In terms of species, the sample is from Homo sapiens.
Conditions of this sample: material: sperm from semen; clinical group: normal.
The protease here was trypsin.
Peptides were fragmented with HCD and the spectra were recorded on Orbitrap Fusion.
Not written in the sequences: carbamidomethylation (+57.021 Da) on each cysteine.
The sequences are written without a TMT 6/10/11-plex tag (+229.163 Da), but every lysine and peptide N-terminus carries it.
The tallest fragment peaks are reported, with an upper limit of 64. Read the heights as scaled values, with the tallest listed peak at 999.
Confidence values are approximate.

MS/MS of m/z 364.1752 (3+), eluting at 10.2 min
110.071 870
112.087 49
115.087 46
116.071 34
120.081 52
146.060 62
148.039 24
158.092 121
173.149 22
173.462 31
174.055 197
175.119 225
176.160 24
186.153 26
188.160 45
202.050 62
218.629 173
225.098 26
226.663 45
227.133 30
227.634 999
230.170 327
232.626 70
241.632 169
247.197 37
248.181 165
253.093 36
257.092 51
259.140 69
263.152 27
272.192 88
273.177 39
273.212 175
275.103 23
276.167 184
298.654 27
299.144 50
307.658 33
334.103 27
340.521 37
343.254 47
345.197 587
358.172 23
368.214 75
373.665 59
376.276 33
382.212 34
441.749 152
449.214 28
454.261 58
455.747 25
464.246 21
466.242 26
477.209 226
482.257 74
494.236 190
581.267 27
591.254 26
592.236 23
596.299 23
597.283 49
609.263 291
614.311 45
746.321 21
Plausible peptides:
#1 DHETM[+15.9949]GR - 0.65
Assigned peaks: 110.071 is immonium H; 345.197 is b1; 230.170 is cleaved tag; 609.263 is y5; 175.119 is y1; 241.632 is b2++; 158.092 is y1-NH3; 482.257 is b2; 232.626 is b2-H2O++; 373.665 is y6++; 454.261 is a2; 112.087 is immonium R-NH3; 591.254 is y5-H2O; 592.236 is y5-NH3; 358.172 is precursor-H2O+++; 464.246 is b2-H2O; 746.321 is y6